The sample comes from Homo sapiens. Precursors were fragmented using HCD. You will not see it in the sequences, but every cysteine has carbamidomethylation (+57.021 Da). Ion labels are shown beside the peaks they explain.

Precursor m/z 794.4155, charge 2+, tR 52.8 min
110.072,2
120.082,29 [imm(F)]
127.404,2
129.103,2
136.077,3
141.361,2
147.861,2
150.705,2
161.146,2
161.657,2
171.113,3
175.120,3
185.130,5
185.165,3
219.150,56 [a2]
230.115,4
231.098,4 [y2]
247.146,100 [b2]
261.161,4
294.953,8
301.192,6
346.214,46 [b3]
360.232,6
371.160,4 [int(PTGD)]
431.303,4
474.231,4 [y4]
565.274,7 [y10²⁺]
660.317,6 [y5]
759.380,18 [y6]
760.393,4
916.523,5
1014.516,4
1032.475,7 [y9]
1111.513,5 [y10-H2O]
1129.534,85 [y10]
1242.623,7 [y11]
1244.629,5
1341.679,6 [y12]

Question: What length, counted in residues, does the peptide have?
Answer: The peptide is 14 residues long.

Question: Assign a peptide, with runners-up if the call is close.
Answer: FVVLPTGDVWSRPD
P(correct): 0.99